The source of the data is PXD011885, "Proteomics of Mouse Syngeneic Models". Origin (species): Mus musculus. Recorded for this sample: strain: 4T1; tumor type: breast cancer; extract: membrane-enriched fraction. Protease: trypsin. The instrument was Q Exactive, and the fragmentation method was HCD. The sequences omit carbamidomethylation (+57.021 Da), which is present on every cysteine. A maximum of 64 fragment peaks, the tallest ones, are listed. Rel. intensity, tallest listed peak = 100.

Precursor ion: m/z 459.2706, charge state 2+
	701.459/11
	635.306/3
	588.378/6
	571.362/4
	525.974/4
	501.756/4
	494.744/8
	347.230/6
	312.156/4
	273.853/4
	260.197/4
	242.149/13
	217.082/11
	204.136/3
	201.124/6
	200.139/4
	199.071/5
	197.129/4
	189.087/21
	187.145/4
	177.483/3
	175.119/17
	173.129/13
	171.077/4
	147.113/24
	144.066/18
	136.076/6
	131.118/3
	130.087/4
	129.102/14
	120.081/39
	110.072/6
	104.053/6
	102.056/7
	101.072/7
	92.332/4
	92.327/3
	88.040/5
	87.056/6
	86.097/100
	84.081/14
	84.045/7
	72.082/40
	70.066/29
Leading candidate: DTLQLSIK (low, 50%); or DTLQLSLK (low, 50%)
The sequence fits with Ile and with Leu.
Matched peaks (best match):
  147.11 y1
  260.20 y2
  347.23 y3
  588.38 y5
  701.46 y6
  217.08 b2
  129.10 y1-H2O
  130.09 y1-NH3
  199.07 b2-H2O
  312.16 b3-H2O
  88.04 a1
  189.09 a2
  84.05 Imm-Q-NH3
  84.08 Imm-K-NH3
  86.10 Imm-L/I
  101.07 Imm-Q